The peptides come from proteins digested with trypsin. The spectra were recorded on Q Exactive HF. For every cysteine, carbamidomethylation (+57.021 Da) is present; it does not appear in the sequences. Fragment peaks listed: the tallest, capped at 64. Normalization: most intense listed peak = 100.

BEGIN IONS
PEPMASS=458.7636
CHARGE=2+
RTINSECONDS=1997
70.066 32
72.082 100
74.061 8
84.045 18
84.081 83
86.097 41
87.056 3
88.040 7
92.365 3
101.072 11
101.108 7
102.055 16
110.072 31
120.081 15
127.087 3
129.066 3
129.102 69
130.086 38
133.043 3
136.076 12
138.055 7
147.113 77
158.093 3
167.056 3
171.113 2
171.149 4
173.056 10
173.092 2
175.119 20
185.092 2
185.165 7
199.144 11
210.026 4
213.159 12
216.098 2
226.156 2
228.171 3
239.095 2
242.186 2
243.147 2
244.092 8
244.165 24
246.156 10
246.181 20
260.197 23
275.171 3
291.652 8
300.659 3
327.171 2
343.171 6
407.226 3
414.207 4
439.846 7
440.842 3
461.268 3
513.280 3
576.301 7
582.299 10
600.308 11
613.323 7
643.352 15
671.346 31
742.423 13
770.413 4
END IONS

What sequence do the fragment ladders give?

Charge 2+ and m/z 458.7636 put the neutral mass of the precursor at 915.513 Da.

b ions: N-terminus first, starting mass one proton (1.007):
b ion 343.171: +342.164 = possibly R + W (order not shown)
b ion 414.207: +71.036 = A
b ion 513.280: +99.073 = V
b ion 600.308: +87.028 = S
b ion 671.346: +71.038 = A
b ion 770.413: +99.067 = V
Last b ion to whole peptide (MH+, less water): 128.10 = K

Reading, N- to C-terminus: [342.164 Da]AVSAVK (unresolved stretches are given as masses).

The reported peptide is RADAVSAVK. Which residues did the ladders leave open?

342.164: RAD, 342.165 by calculation
Whole peptide: calculated 915.514 Da, measured 915.513.

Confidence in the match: 99%
Fragment assignments:
  72.082 imm. V
  84.081 imm. K-NH3
  88.040 imm. D
  101.108 imm. K
  129.102 y1-H2O
  130.086 y1-NH3
  147.113 y1
  228.171 y2-H2O
  246.181 y2
  291.652 b6-H2O 2+
  300.659 b6 2+
  327.171 b7-H2O 2+
  343.171 b3
  414.207 b4
  513.280 b5
  582.299 b6-H2O
  600.308 b6
  643.352 a7
  671.346 b7
  742.423 a8
  770.413 b8